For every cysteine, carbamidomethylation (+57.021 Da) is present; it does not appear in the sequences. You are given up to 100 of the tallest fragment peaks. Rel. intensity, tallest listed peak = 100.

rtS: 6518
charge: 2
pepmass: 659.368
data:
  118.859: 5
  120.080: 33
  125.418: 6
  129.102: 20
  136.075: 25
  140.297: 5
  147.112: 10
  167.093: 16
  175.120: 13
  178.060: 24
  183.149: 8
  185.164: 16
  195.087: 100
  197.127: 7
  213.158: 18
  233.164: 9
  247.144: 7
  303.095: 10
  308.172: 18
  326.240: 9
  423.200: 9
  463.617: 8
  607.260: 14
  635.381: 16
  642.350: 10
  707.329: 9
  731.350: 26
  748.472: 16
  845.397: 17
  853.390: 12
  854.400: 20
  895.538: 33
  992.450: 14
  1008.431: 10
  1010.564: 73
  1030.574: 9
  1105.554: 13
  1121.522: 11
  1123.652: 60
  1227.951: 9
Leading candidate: GHIDFIYLALR
Match probability: 99%
Modified residues: none
Elemental formula: C63H96N16O15
Monoisotopic mass: 1316.7241 Da
Explained intensity: 55%
Cleavages seen: 6 of 10
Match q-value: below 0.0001
Source protein: Evolutionarily conserved signaling intermediate in Toll pathway, mitochondrial (ECSIT, Q9BQ95)
Organism: Homo sapiens
Stretches of unproven order: G1-H2, Y7-L10
What each peak is: 120.080: imm. F | 136.075: imm. Y | 167.093: a2 | 175.120: y1 | 195.087: b2 | 308.172: b3 | 423.200: b4 | 635.381: y5 | 748.472: y6 | 895.538: y7 | 1010.564: y8 | 1123.652: y9

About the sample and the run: The material is from Homo sapiens. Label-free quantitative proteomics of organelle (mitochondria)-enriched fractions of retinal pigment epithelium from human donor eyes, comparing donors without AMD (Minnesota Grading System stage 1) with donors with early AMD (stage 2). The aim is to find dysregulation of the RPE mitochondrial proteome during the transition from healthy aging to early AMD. The sample: material: retinal pigment epithelium, organelle-enriched fraction; clinical group: early AMD (Minnesota Grading System stage 2). The peptides result from digestion with trypsin. The instrument was Orbitrap Fusion Lumos.